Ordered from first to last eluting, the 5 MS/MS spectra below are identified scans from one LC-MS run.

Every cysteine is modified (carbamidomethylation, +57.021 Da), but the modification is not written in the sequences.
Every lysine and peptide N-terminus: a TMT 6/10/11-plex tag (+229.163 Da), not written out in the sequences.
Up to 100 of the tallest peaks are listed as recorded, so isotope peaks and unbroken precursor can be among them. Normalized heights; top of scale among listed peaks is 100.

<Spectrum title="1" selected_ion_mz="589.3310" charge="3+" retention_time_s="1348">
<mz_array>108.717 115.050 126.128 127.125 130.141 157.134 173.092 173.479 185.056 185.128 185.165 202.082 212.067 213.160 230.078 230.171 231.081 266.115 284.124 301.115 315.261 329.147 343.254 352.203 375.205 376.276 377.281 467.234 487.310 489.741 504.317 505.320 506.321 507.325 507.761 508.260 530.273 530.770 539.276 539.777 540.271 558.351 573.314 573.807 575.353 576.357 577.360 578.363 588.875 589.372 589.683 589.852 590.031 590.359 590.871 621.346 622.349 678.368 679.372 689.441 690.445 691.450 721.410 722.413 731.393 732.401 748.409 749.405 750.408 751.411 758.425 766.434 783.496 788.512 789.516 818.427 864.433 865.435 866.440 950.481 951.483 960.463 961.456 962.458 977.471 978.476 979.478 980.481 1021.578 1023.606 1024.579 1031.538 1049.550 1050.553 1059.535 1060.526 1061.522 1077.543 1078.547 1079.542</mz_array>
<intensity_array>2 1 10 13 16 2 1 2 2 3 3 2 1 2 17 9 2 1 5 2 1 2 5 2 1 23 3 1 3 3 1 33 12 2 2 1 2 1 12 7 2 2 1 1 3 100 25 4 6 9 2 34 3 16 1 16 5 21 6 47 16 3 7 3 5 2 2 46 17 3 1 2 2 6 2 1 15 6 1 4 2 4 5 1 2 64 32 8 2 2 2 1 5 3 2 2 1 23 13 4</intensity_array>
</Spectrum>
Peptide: LYDGAN(deam)NVIAEK (confidence 0.90) / LYDGANN(deam)VIAEK (confidence 0.05)
Formula: C73[13C]8H130N16[15N]2O25
Annotated peaks for the leading candidate: 376.276 is y1; 505.320 is y2; 576.357 is y3; 689.441 is y4; 788.512 is y5; 343.254 is b1; 621.346 is b3; 678.368 is b4; 749.405 is b5; 864.433 is b6; 978.476 is b7; 1077.543 is b8; 487.310 is y2-H2O; 558.351 is y3-H2O; 731.393 is b5-H2O; 960.463 is b7-H2O; 961.456 is b7-NH3; 1059.535 is b8-H2O; 1060.526 is b8-NH3; 315.261 is a1; 721.410 is a5; 950.481 is a7; 1049.550 is a8; 157.134 is internal IA-CO; 185.128 is internal IA; 185.165 is internal VI-CO; 202.082 is internal N(deam)N-CO; 213.160 is internal VI; 230.078 is internal N(deam)N; 301.115 is internal AN(deam)N; 329.147 is internal N(deam)NV; 230.171 is whole tag; 126.128 is tag reporter; 127.125 is tag reporter; 130.141 is tag reporter; 231.081 is internal N(deam)N isotope; 377.281 is y1 isotope; 506.321 is y2 isotope; 507.325 is y2 2nd isotope; 577.360 is y3 isotope; 578.363 is y3 2nd isotope; 622.349 is b3 isotope; 679.372 is b4 isotope; 690.445 is y4 isotope; 691.450 is y4 2nd isotope; 722.413 is a5 isotope; 732.401 is b5-H2O isotope; 750.408 is b5 isotope; 751.411 is b5 2nd isotope; 789.516 is y5 isotope; 865.435 is b6 isotope; 866.440 is b6 2nd isotope; 951.483 is a7 isotope; 962.458 is b7-NH3 isotope; 979.478 is b7 isotope; 980.481 is b7 2nd isotope; 1050.553 is a8 isotope; 1061.522 is b8-NH3 isotope; 1078.547 is b8 isotope; 1079.542 is b8 2nd isotope

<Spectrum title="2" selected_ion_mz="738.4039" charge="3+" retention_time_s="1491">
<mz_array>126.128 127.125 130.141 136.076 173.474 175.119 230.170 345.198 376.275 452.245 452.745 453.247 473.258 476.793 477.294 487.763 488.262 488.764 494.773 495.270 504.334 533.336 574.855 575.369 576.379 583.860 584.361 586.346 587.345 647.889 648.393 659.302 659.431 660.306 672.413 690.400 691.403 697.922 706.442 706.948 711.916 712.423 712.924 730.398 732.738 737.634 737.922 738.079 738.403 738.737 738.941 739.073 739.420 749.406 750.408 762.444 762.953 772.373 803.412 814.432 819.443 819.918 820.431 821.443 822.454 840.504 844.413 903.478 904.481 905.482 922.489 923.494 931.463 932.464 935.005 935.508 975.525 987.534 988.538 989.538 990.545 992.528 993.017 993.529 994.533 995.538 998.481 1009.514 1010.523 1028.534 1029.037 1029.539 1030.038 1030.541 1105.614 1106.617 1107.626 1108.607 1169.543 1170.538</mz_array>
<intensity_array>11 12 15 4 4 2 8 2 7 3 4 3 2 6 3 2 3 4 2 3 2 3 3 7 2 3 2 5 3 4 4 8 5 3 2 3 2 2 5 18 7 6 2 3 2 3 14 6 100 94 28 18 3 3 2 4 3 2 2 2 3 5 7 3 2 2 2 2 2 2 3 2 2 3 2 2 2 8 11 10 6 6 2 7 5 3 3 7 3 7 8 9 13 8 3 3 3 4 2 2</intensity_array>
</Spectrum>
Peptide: DQIYATAIVPAEDAQK, carrying a sodium ion in place of a proton (+21.982 Da) at an undetermined site (confidence 0.90)
Annotated peaks: 376.275 is y1; 504.334 is y2; 575.369 is y3; 690.400 is y4; 1009.514 is y7; 814.432 is y13^2+; 935.005 is y15^2+; 345.198 is b1; 473.258 is b2; 586.346 is b3; 749.406 is b4; 820.431 is b5; 992.528 is b7; 1105.614 is b8; 803.412 is b5-NH3; 903.478 is b6-H2O; 738.403 is p^3+; 136.076 is imm. Y; 230.170 is whole tag; 126.128 is tag reporter; 127.125 is tag reporter; 130.141 is tag reporter; 587.345 is b3 isotope; 691.403 is y4 isotope; 738.737 is p^3+ isotope; 739.073 is p^3+ 2nd isotope; 750.408 is b4 isotope; 904.481 is b6-H2O isotope; 905.482 is b6-H2O 2nd isotope; 935.508 is y15^2+ isotope; 993.529 is b7 isotope; 994.533 is b7 2nd isotope; 995.538 is b7 3rd isotope; 1010.523 is y7 isotope; 1106.617 is b8 isotope; 1107.626 is b8 2nd isotope

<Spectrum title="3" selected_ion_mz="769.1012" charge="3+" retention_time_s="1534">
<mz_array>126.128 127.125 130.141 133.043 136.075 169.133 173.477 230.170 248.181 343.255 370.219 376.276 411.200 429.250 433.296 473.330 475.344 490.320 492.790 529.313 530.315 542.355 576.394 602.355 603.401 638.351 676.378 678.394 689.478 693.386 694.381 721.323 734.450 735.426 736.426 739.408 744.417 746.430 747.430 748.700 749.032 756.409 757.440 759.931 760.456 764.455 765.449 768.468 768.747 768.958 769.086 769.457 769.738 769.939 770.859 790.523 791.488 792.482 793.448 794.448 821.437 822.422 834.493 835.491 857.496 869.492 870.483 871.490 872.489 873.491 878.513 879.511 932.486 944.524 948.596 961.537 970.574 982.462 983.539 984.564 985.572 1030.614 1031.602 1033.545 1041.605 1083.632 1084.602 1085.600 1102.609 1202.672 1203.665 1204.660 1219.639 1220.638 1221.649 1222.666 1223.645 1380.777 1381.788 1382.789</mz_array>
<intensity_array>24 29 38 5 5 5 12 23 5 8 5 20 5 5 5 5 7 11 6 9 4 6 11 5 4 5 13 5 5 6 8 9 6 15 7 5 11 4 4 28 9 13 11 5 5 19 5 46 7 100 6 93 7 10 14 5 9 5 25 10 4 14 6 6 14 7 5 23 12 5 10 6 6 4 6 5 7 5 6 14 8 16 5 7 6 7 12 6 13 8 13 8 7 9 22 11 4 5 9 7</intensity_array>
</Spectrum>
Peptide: FM(ox)AVVPGAGQAPVVGSTNK at M+1 (confidence 0.98)
Formula: C97[13C]8H172N24[15N]2O29S
Annotated peaks: 376.276 is y1; 490.320 is y2; 678.394 is y4; 735.426 is y5; 834.493 is y6; 1030.614 is y8; 756.409 is y14^2+; 694.381 is b4; 793.448 is b5; 1203.665 is b10; 1083.632 is y9-H2O; 1084.602 is y9-NH3; 747.430 is y14-H2O^2+; 676.378 is b4-H2O; 411.200 is internal PGAGQ; 230.170 is whole tag; 126.128 is tag reporter; 127.125 is tag reporter; 130.141 is tag reporter; 736.426 is y5 isotope; 794.448 is b5 isotope; 835.491 is y6 isotope; 1085.600 is y9-NH3 isotope; 1204.660 is b10 isotope

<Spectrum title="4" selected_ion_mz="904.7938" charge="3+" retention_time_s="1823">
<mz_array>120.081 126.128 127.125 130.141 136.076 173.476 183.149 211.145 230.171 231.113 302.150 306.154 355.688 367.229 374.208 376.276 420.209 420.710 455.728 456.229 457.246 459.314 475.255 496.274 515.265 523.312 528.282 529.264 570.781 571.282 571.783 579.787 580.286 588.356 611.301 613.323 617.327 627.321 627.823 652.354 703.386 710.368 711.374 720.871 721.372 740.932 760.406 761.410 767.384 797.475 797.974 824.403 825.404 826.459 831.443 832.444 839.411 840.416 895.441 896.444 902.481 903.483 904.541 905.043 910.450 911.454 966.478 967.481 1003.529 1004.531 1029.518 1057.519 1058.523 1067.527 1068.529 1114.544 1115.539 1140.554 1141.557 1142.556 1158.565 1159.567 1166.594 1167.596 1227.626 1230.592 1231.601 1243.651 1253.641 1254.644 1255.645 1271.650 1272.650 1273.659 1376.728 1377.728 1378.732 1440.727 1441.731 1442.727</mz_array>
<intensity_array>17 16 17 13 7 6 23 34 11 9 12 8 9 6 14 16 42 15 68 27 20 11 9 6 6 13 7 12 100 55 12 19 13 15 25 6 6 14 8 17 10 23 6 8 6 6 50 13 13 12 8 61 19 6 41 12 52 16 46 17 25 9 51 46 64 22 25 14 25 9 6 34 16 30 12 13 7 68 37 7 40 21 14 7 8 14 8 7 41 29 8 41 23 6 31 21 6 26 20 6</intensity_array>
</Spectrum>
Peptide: HEDVEAFTIPLYTAAGDEM(ox)K at M+1 (confidence 0.99)
Formula: C115[13C]8H189N25[15N]2O39S
Annotated peaks: 376.276 is y1; 523.312 is y2; 652.354 is y3; 767.384 is y4; 824.403 is y5; 895.441 is y6; 966.478 is y7; 1067.527 is y8; 1230.592 is y9; 1440.727 is y11; 720.871 is y11^2+; 367.229 is b1; 496.274 is b2; 611.301 is b3; 306.154 is b3^2+; 710.368 is b4; 355.688 is b4^2+; 839.411 is b5; 420.209 is b5^2+; 910.450 is b6; 455.728 is b6^2+; 1057.519 is b7; 529.264 is b7^2+; 1158.565 is b8; 579.787 is b8^2+; 1271.650 is b9; 459.314 is y2-CH4SO; 588.356 is y3-CH4SO; 703.386 is y4-CH4SO; 760.406 is y5-CH4SO; 831.443 is y6-CH4SO; 902.481 is y7-CH4SO; 1003.529 is y8-CH4SO; 1166.594 is y9-CH4SO; 1376.728 is y11-CH4SO; 1140.554 is b8-H2O; 570.781 is b8-H2O^2+; 1253.641 is b9-H2O; 627.321 is b9-H2O^2+; 1029.518 is a7; 1243.651 is a9; 183.149 is internal IP-CO; 211.145 is internal IP; 374.208 is internal PLY; 475.255 is internal PLYT; 617.327 is internal PLYTAA; 120.081 is imm. F; 136.076 is imm. Y; 230.171 is whole tag; 126.128 is tag reporter; 127.125 is tag reporter; 130.141 is tag reporter; 420.710 is b5^2+ isotope; 456.229 is b6^2+ isotope; 571.282 is b8-H2O^2+ isotope; 571.783 is b8-H2O^2+ 2nd isotope; 580.286 is b8^2+ isotope; 627.823 is b9-H2O^2+ isotope; 711.374 is b4 isotope; 721.372 is y11^2+ isotope; 761.410 is y5-CH4SO isotope; 825.404 is y5 isotope; 832.444 is y6-CH4SO isotope; 840.416 is b5 isotope; 896.444 is y6 isotope; 903.483 is y7-CH4SO isotope; 911.454 is b6 isotope; 967.481 is y7 isotope; 1004.531 is y8-CH4SO isotope; 1058.523 is b7 isotope; 1068.529 is y8 isotope; 1141.557 is b8-H2O isotope; 1142.556 is b8-H2O 2nd isotope; 1159.567 is b8 isotope; 1167.596 is y9-CH4SO isotope; 1231.601 is y9 isotope; 1254.644 is b9-H2O isotope; 1255.645 is b9-H2O 2nd isotope; 1272.650 is b9 isotope; 1273.659 is b9 2nd isotope; 1377.728 is y11-CH4SO isotope; 1378.732 is y11-CH4SO 2nd isotope; 1441.731 is y11 isotope; 1442.727 is y11 2nd isotope

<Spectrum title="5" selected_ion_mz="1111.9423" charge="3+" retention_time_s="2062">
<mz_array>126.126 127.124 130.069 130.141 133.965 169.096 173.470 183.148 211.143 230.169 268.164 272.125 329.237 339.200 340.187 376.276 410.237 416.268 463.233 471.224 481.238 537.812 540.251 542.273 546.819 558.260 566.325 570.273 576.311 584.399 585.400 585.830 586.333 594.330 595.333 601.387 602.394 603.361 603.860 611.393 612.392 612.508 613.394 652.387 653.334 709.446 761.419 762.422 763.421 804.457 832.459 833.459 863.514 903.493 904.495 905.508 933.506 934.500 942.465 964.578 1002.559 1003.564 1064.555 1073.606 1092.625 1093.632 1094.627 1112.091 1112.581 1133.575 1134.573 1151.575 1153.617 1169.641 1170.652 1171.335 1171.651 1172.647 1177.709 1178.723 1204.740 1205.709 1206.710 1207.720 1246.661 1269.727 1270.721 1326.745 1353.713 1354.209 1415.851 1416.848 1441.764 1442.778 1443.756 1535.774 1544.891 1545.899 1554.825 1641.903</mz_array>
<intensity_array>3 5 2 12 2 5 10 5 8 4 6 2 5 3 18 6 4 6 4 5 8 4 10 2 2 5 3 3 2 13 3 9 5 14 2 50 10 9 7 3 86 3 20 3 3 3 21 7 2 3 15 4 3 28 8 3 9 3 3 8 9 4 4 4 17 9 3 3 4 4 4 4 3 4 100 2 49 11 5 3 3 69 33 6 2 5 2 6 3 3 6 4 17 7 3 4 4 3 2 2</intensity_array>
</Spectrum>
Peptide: VSPVPPGTQLPIEM(ox)SIN(deam)GVPAVAACPQK at M+1 (confidence 0.90)
Formula: C142[13C]8H248N34[15N]2O44S2
Annotated peaks: 376.276 is y1; 601.387 is y3; 761.419 is y4; 832.459 is y5; 903.493 is y6; 1002.559 is y7; 1073.606 is y8; 1170.652 is y9; 585.830 is y9^2+; 1269.727 is y10; 1326.745 is y11; 1441.764 is y12; 1641.903 is y14; 1064.555 is y18^2+; 329.237 is b1; 416.268 is b2; 612.392 is b4; 709.446 is b5; 863.514 is b7; 964.578 is b8; 1092.625 is b9; 1205.709 is b10; 1415.851 is b12; 1544.891 is b13; 1153.617 is y9-NH3; 584.399 is a4; 1177.709 is a10; 169.096 is internal PA; 183.148 is internal LP-CO; 211.143 is internal LP; 268.164 is internal VPA; 272.125 is internal N(deam)GV; 339.200 is internal QLP; 340.187 is internal PIE; 410.237 is internal PAVAA; 481.238 is internal PPGTQ; 570.273 is internal PAVAAC; 230.169 is whole tag; 126.126 is tag reporter; 127.124 is tag reporter; 130.141 is tag reporter; 585.400 is a4 isotope; 586.333 is y9^2+ isotope; 602.394 is y3 isotope; 613.394 is b4 isotope; 762.422 is y4 isotope; 763.421 is y4 2nd isotope; 833.459 is y5 isotope; 904.495 is y6 isotope; 1003.564 is y7 isotope; 1093.632 is b9 isotope; 1094.627 is b9 2nd isotope; 1171.651 is y9 isotope; 1172.647 is y9 2nd isotope; 1206.710 is b10 isotope; 1207.720 is b10 2nd isotope; 1270.721 is y10 isotope; 1416.848 is b12 isotope; 1442.778 is y12 isotope; 1545.899 is b13 isotope

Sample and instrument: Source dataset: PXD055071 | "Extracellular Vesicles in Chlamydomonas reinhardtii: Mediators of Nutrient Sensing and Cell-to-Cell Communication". Biological source: Chlamydomonas reinhardtii. Sample details: material: extracellular vesicles from culture medium. Peptides were generated by digestion with trypsin. Acquisition details: instrument Orbitrap Fusion, fragmentation HCD.